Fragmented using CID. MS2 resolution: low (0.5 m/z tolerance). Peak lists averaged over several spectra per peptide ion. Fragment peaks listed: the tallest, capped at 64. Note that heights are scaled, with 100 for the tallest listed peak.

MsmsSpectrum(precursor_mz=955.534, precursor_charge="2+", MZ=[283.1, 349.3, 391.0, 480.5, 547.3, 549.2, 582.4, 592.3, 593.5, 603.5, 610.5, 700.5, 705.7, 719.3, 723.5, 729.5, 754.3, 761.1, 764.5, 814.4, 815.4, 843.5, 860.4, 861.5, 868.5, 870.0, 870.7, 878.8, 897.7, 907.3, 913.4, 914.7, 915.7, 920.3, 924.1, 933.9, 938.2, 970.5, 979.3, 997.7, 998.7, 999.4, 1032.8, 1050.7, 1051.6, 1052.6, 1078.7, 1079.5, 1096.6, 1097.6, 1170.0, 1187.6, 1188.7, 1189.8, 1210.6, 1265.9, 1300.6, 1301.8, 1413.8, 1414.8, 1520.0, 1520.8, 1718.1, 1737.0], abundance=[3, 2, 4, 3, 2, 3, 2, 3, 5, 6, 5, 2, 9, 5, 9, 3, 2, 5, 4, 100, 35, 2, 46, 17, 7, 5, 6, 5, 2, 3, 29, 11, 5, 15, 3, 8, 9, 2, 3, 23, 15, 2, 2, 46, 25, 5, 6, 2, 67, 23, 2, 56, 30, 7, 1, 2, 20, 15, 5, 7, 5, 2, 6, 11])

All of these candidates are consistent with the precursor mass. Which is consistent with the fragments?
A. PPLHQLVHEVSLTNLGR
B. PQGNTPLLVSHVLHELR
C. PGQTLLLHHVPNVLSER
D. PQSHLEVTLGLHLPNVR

Option: C; peptide: PGQTLLLHHVPNVLSER. Matching the b and y ions to the spectrum gives 3 for A, 5 for B, 19 for C and 2 for D.

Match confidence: very high, 99%
Assigned peaks: 283.1 (b3); 391.0 (y3); 582.4 (a6); 592.3 (b6-18); 593.5 (b6-17); 603.5 (y5); 610.5 (b6); 723.5 (b7); 814.4 (y7); 815.4 (y7 13C); 843.5 (b8-17); 860.4 (b8); 861.5 (b8 13C); 868.5 (b16^2); 878.8 (y15^2); 907.3 (y16^2); 913.4 (y8); 997.7 (b9); 998.7 (b9 13C); 1050.7 (y9); 1051.6 (y9 13C); 1078.7 (b10-18); 1096.6 (b10); 1097.6 (b10 13C); 1187.6 (y10); 1188.7 (y10 13C); 1300.6 (y11); 1413.8 (y12); 1520.0 (b14); 1520.8 (b14 13C); 1718.1 (b16-18)